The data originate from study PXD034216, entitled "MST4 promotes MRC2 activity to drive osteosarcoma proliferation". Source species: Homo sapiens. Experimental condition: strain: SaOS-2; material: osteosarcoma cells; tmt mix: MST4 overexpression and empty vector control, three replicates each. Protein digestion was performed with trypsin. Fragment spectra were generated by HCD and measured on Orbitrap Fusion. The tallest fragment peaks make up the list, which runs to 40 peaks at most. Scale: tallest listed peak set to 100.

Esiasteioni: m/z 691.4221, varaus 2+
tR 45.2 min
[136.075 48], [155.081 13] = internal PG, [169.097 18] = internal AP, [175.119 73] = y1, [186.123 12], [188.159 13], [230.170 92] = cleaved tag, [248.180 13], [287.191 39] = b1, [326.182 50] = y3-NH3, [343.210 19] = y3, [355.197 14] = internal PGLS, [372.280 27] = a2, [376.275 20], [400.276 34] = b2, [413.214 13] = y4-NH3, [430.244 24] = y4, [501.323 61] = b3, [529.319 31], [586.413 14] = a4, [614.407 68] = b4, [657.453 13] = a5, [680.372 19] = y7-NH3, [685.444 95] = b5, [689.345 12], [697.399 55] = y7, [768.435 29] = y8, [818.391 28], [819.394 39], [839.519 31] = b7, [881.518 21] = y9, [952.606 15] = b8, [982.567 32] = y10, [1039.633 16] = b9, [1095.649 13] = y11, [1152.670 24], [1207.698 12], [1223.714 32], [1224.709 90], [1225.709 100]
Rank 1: [TMT6plex]-GLTLAPGLSPAR
P(correct): 99%
Other possibilities: nothing close
Mods: a TMT 6/10/11-plex tag on the N-terminus | Elemental formula: C59[13C]4H109N16[15N]O17 | Calculated mass: 1380.8292 Da | Protein match: Interferon regulatory factor 2-binding protein 1 (IRF2BP1, Q8IU81) | Protein positions: 178-189 | Organism: Homo sapiens